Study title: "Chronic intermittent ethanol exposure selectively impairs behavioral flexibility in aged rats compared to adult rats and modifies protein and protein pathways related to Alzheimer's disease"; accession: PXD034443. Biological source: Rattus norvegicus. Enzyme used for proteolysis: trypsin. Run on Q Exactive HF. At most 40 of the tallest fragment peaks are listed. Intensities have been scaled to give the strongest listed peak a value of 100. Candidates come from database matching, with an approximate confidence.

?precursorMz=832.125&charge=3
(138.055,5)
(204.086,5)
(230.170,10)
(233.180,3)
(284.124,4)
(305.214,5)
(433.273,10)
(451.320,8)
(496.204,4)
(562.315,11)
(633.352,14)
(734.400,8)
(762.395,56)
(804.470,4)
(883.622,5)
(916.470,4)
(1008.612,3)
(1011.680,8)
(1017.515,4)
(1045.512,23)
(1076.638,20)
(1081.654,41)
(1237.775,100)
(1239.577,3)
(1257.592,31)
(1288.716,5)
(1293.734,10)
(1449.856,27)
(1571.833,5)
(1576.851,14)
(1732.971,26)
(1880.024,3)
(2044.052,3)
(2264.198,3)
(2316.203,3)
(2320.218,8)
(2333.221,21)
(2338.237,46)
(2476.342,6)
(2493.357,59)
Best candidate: [TMTpro]-QEAEPGEPDPEQK[TMTpro]K[TMTpro] 0.99
Chemical formula: C90[13C]21H179N21[15N]6O36
Theoretical neutral mass: 2493.3533 Da
Cleavages seen: 10 of 13
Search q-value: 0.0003
Source protein: Myosin phosphatase Rho-interacting protein (Mprip, Q9ERE6)
Organism: Rattus norvegicus
Measured neutral mass: 2493.353 Da
Order not shown by the fragments: P5-G6, P8-D9, P10-E11
Assignments: {"internal-EPG": 284.124, "whole tag": 305.214, "b(1)": 433.273, "y(1)": 451.320, "internal-PGEPD": 496.204, "b(2)": 562.315, "b(3)": 633.352, "a(4)": 734.400, "b(4)": 762.395, "y(2)": 883.622, "b(6)": 916.470, "y(3)": 1011.680, "a(7)": 1017.515, "b(7)": 1045.512, "y(5)": 1237.775, "b(9)-18": 1239.577, "b(9)": 1257.592, "y(7)": 1449.856, "y(10)": 1732.971, "b(13)": 2044.052}